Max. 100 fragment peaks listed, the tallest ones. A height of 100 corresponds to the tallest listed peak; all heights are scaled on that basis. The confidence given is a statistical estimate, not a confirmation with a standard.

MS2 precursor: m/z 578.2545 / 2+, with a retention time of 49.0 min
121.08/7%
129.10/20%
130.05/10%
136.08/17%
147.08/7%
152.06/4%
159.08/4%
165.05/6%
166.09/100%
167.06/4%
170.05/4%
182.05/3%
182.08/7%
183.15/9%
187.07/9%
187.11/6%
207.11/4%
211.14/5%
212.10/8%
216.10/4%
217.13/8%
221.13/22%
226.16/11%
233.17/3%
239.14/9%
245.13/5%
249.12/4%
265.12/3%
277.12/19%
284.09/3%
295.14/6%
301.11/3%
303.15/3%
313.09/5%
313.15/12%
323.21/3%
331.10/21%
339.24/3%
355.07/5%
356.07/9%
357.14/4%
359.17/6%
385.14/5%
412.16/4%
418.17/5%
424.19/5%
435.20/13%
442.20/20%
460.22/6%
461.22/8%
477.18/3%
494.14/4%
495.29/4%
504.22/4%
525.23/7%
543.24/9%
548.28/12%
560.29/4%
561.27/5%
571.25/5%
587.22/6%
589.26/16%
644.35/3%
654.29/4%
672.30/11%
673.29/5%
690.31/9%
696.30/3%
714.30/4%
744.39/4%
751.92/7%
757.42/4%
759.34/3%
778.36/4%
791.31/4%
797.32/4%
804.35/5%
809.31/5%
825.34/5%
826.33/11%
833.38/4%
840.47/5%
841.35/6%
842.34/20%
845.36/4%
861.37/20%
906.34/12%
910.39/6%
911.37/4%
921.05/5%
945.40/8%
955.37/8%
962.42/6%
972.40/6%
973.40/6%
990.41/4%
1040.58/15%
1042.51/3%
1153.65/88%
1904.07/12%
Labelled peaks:
* 166.09 = y1
* 217.13 = a2
* 245.13 = b2
* 277.12 = y2-H2O
* 295.14 = int PNT-H2O
* 301.11 = int NGE
* 313.15 = int PNT
* 359.17 = b3
* 442.20 = int PNTE
* 460.22 = b4
* 543.24 = int PNTET
* 571.25 = b5-H2O
* 589.26 = b5
* 672.30 = b6-H2O
* 673.29 = b6-NH3
* 690.31 = b6
* 797.32 = y7
* 804.35 = b7
* 833.38 = a8
* 861.37 = b8
* 911.37 = y8
* 962.42 = a9
* 972.40 = b9-H2O
* 973.40 = b9-H2O 13C
* 990.41 = b9
Top candidate: FPNTETNGEF, probability 0.98
Elemental formula: C51H70N12O19
Theoretical neutral mass: 1154.4880 Da
Bonds covered: 8 of 9
Source protein: Heterogeneous nuclear ribonucleoprotein K (HNRNPK, P61978)
Position in protein: 10-19
Precursor neutral mass: 1154.494 Da
Order taken from the database: F1-P2

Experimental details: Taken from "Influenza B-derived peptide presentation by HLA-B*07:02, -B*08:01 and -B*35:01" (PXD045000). Origin (species): Homo sapiens. Sample details: strain: C1R.B*35:01; material: B-lymphoblastoid cells; genotype: transfected with HLA-B*35:01; treatment: uninfected; extract: HLA class I peptides immunopurified with W6/32 antibody; fraction: pool 6. The samples were not digested with a protease. Mass spectrometer: Q Exactive.